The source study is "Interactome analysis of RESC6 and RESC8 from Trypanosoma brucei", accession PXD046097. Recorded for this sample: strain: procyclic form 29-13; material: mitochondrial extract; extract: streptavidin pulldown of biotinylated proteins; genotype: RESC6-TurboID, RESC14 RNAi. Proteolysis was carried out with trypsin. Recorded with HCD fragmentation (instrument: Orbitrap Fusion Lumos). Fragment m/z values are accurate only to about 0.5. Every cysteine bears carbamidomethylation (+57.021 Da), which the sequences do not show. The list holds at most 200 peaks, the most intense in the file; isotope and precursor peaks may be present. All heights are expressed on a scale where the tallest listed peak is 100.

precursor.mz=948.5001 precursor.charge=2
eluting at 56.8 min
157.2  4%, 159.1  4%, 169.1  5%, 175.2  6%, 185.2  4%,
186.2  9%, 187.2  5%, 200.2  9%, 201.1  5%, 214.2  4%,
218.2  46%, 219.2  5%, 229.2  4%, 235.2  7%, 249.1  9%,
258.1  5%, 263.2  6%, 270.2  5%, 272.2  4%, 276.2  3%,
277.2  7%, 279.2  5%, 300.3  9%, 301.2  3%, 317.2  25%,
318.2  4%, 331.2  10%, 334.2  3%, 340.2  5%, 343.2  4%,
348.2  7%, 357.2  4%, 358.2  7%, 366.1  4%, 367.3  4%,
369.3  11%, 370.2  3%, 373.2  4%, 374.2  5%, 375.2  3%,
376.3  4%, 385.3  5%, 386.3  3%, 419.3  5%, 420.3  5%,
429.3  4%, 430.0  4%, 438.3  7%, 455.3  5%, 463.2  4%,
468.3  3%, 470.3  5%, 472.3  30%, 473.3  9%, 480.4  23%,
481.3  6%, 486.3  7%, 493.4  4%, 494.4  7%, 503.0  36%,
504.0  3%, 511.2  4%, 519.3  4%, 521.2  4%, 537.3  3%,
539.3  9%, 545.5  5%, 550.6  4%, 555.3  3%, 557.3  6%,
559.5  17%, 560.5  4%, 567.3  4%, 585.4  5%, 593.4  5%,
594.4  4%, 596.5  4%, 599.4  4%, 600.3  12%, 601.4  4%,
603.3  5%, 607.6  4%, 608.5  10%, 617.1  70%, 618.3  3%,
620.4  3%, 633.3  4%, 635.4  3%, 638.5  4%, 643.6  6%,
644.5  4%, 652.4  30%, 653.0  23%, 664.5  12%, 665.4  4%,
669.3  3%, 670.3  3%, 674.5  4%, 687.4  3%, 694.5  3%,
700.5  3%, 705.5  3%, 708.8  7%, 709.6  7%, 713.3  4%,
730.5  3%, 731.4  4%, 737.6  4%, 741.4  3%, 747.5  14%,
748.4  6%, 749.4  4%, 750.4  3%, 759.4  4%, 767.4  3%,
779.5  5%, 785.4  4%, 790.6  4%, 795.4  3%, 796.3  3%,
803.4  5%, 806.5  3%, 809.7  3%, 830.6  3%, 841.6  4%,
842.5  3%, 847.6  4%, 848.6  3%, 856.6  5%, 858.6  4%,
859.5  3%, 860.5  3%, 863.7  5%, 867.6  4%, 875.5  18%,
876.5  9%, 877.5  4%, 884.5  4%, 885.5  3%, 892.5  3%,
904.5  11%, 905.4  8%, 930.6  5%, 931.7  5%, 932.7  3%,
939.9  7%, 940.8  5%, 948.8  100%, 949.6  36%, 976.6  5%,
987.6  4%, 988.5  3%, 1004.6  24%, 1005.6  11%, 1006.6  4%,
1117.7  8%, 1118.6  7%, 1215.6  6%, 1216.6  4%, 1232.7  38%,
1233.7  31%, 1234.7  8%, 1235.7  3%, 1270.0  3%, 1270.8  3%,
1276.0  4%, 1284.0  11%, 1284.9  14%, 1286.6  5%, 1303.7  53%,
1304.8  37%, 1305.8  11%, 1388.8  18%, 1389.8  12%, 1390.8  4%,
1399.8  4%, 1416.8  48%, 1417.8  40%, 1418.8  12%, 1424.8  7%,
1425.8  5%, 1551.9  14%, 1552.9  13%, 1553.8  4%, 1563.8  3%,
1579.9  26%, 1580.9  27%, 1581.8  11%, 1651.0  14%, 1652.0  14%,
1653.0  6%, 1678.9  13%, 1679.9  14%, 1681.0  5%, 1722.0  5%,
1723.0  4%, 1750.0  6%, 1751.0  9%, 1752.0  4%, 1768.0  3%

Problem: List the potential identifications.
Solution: RLSDQFQELDALYVAK
P(correct): 99%

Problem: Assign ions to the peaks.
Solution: 617.1 (b10++), 1303.7 (b11), 1416.8 (b12), 218.2 (y2), 1417.8 (b12 isotope), 1232.7 (b10), 1304.8 (b11 isotope), 503.0 (b8++), 1233.7 (b10 isotope), 472.3 (b4), 652.4 (b11++), 1580.9 (b13 isotope), 1579.9 (b13), 317.2 (y3), 1004.6 (b8), 480.4 (y4), 875.5 (b7), 1388.8 (a12), 559.5 (b9++), 1679.9 (b14 isotope), 1551.9 (a13), 747.5 (b6), 1678.9 (b14), 664.5 (y6), 600.3 (b5), 1005.6 (b8 isotope), 300.3 (y3-NH3), 876.5 (b7 isotope), 473.3 (b4 isotope), 200.2 (y2-H2O), 1117.7 (b9), 1118.6 (b9 isotope), 1424.8 (y12), 748.4 (b6 isotope), 481.3 (y4 isotope), 1215.6 (b10-NH3), 1750.0 (b15), 270.2 (b2), 1425.8 (y12 isotope), 779.5 (y7), 593.4 (y5), 455.3 (b4-NH3), 665.4 (y6 isotope), 1399.8 (b12-NH3), 1216.6 (b10-NH3 isotope), 601.4 (b5 isotope), 987.6 (b8-NH3), 847.6 (a7), 730.5 (b6-NH3)